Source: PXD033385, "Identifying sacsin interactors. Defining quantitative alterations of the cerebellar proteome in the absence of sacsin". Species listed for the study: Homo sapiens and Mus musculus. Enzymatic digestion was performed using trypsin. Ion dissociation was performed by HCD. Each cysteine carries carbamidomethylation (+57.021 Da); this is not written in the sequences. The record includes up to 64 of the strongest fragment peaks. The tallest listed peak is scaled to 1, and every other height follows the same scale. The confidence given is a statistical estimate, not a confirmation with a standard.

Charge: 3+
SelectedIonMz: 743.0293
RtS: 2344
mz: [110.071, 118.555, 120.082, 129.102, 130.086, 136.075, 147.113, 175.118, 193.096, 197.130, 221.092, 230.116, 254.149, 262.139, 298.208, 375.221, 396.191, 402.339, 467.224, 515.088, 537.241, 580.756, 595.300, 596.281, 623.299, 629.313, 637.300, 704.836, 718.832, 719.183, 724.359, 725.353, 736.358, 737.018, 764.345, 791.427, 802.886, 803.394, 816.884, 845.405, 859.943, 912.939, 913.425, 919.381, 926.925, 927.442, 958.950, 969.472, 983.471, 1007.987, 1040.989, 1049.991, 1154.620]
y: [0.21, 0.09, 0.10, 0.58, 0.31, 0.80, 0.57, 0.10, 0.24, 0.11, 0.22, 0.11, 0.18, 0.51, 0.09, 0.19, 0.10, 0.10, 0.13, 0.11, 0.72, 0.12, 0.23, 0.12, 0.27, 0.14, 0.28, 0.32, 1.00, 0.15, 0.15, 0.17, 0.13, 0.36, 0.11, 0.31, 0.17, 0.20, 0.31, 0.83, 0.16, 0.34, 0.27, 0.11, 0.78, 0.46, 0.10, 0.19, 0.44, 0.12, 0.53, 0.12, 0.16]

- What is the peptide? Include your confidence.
  GRSDRGSGQGDSLYPVGYLDK (0.99)

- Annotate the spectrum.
  129.102 (y1-H2O) | 130.086 (y1-NH3) | 136.075 (immonium Y) | 147.113 (y1) | 193.096 (int GY-CO) | 197.130 (int PV) | 221.092 (int GY) | 254.149 (int PVG) | 262.139 (y2) | 375.221 (y3) | 537.241 (b11++) | 580.756 (b12++) | 595.300 (y5) | 629.313 (b6) | 637.300 (b13++) | 718.832 (b14++) | 737.018 (precursor-H2O+++) | 791.427 (y7) | 816.884 (b16++) | 845.405 (b17++) | 926.925 (b18++) | 983.471 (b19++) | 1040.989 (b20++) | 1154.620 (y10)

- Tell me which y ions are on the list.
  y1, y2, y3, y5, y7 and y10.

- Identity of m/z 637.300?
  At m/z 637.300: b13++, corresponding to the first 13 residues (GRSDRGSGQGDSL), charge 2+.

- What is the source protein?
  ER membrane protein complex subunit 4 (EMC4, Q5J8M3, Homo sapiens), residues 30 to 50; number of other genes with the same peptide: 1.

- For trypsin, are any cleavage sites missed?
  Count: 2. Location: after R2 and R5.